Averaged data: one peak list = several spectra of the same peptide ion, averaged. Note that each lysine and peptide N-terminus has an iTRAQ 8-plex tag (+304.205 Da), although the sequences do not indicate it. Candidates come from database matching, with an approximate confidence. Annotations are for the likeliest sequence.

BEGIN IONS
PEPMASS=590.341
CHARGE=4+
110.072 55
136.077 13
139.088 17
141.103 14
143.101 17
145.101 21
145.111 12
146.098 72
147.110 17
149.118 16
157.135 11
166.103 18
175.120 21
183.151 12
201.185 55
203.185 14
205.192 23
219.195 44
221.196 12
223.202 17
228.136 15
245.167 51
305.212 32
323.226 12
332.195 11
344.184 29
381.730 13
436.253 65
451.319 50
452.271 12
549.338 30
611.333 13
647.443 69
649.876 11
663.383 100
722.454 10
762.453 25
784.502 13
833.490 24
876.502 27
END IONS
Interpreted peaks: 451.319 is y1, 647.443 is y3, 784.502 is y4, 649.876 is y9++, 436.253 is b1, 549.338 is b2, 663.383 is b3, 762.453 is b4, 833.490 is b5, 228.136 is internal IN, 110.072 is imm(H), 305.212 is tag ion
Possible peptides:
#1 MINVALNN(+0.98)GTLQHPVK (very likely, 95%)
Elemental formula: C90[13C]14H176N28[15N]2O29S
Theoretical neutral mass: 2357.3351 Da
Share of listed intensity explained: 45%
Source protein: Small ribosomal subunit protein uS5 (rpsE, P0A7W1)
Location: 71-86
Organism: Escherichia coli
Stretches of unproven order: L6-N7, N8-Q12, P14-V15

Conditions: Organism of origin: Escherichia coli. Fragmentation by HCD.